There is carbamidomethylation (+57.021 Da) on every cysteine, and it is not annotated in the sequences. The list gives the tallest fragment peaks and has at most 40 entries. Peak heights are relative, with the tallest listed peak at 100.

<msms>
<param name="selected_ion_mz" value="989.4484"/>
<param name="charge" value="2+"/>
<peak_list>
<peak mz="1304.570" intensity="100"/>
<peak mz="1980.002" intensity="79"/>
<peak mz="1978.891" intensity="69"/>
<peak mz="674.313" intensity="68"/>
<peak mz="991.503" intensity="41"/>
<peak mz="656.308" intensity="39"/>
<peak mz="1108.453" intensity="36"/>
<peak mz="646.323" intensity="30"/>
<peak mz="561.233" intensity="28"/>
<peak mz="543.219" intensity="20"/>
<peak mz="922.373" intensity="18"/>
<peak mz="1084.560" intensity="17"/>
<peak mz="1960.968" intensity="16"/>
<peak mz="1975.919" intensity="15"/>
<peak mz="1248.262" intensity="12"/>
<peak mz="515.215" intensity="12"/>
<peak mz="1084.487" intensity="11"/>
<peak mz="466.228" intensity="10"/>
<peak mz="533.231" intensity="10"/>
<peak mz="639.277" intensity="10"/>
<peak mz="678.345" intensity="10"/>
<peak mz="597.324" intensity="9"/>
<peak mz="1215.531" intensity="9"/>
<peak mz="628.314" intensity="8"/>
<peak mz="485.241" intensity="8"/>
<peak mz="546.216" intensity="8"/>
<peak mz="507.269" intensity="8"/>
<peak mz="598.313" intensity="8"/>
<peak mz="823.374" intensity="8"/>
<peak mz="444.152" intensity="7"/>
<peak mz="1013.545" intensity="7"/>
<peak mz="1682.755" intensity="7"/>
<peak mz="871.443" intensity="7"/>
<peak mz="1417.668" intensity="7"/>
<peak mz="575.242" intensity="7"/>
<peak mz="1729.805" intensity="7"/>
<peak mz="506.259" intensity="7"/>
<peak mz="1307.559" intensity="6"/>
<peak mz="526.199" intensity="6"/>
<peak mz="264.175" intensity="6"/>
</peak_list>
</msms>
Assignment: GMEGSVLPVWSAHGEGYMA (tentative, 60%)
Peaks accounted for: 444.152: b(5)-H2O; 543.219: b(6)-H2O; 561.233: b(6); 646.323: a(7); 656.308: b(7)-H2O; 674.313: b(7); 922.373: y(9); 1108.453: y(10); 1304.570: y(12); 1417.668: y(13)

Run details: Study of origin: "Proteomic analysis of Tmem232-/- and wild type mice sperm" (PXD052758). The specimen is from Mus musculus. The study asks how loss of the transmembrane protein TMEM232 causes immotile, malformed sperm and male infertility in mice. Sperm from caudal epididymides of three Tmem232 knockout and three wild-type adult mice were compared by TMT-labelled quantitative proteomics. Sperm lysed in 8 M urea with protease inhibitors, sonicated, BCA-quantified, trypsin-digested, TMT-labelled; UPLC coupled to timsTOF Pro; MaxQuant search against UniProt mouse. Sample conditions: material: sperm from caudal epididymis; time: 8 weeks old; multiplexed genotypes: Tmem232 knockout and wild type. Digestion was done with trypsin. For these measurements the instrument was timsTOF Pro. Charge deconvolution was applied to those fragments whose charge was readable.